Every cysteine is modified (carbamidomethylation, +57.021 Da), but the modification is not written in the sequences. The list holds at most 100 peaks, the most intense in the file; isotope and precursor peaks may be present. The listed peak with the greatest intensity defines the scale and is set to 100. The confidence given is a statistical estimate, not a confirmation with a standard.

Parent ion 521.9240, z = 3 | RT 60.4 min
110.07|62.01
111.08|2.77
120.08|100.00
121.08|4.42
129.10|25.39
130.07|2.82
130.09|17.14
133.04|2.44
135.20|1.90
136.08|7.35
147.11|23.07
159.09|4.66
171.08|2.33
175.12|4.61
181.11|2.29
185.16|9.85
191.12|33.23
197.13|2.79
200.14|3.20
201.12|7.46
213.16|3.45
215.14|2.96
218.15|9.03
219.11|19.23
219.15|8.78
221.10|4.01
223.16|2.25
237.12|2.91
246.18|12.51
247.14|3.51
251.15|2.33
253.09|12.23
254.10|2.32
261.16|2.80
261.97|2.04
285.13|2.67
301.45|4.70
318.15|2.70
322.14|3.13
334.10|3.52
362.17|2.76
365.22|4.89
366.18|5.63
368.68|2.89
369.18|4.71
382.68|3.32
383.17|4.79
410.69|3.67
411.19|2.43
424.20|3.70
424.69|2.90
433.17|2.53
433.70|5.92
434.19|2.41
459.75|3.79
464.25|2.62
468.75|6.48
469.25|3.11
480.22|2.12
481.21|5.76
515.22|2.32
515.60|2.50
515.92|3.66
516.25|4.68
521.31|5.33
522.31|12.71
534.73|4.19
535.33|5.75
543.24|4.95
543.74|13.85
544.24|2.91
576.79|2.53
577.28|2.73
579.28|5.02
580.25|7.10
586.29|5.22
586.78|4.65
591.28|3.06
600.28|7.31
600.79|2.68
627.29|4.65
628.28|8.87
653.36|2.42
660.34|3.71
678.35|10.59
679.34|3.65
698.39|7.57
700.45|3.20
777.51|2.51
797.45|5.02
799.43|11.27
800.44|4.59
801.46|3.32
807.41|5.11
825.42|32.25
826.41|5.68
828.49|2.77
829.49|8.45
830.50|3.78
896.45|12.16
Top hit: HDLN[+0.9840]FHTYGLFAK
Certainty: strong, 95%
Modifications: deamidation on N4
Formula: C74H102N18O20
Error: -1.0 ppm
Intensity explained: 62%
Observed mass: 1562.750 Da
Assignments: [(147.11, "y1"), (218.15, "y2"), (365.22, "y3"), (535.33, "y5"), (698.39, "y6"), (799.43, "y7"), (468.75, "y8 2+"), (253.09, "b2"), (366.18, "b3"), (481.21, "b4"), (628.28, "b5"), (383.17, "b6 2+"), (433.70, "b7 2+"), (515.22, "b8 2+"), (543.74, "b9 2+"), (600.28, "b10 2+"), (129.10, "y1-H2O"), (130.09, "y1-NH3"), (200.14, "y2-H2O"), (201.12, "y2-NH3"), (459.75, "y8-H2O 2+"), (424.69, "b7-H2O 2+"), (534.73, "b9-H2O 2+"), (591.28, "b10-H2O 2+"), (515.92, "p-H2O 3+"), (516.25, "p-NH3 3+"), (191.12, "int(FA-CO)"), (219.11, "int(FA)"), (261.16, "int(LF)"), (285.13, "int(FH)"), (322.14, "int(TYG)"), (110.07, "H immonium"), (120.08, "F immonium"), (136.08, "Y immonium"), (111.08, "H immonium iso1"), (121.08, "F immonium iso1"), (254.10, "b2 iso1"), (434.19, "b7 2+ iso1"), (469.25, "y8 2+ iso1"), (544.24, "b9 2+ iso1"), (800.44, "y7 iso1")]

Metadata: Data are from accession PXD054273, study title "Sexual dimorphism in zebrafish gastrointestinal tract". Sample species: Danio rerio. Label-free proteomics of the zebrafish gastrointestinal tract to identify proteins underlying sexual dimorphism in digestion, absorption and drug metabolism. Recorded for this sample: material: gastrointestinal tract. The sample was digested using trypsin. Peptides were fragmented with HCD and the spectra were recorded on Q Exactive HF.